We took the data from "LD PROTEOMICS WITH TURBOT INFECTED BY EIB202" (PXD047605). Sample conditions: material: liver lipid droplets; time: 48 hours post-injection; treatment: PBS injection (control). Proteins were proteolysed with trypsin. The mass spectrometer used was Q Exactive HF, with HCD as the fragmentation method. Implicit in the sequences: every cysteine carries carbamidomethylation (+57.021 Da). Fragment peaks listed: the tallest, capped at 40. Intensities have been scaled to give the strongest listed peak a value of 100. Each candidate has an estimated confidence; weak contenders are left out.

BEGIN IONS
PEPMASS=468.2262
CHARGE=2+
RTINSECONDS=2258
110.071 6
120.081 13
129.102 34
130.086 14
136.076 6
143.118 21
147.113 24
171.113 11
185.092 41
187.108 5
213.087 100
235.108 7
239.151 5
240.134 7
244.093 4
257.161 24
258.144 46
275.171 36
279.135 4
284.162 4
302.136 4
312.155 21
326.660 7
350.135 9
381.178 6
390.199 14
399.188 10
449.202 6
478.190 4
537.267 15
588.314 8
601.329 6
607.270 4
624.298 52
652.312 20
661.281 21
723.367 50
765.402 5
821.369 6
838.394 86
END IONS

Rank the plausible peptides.
PDVSFDQK (firm)

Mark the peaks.
b2 (213.087), y7 (838.394), y5 (624.298), y6 (723.367), y2-NH3 (258.144), a2 (185.092), y2 (275.171), y1-H2O (129.102), y1 (147.113), y2-H2O (257.161), b3 (312.155), b6 (661.281), y4 (537.267), y1-NH3 (130.086), y3 (390.199), immonium F (120.081), b4 (399.188), int. SFD (350.135), int. SF (235.108), y7-NH3 (821.369), b4-H2O (381.178), int. DVSF (449.202), int. VS (187.108), int. SFDQ (478.190), int. DVS (302.136), a3 (284.162), y5-NH3 (607.270), int. DQ (244.093)

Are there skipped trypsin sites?
It has none.

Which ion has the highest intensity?
m/z 213.087 is assigned as b2, that is, the first 2 residues (PD), charge 1+.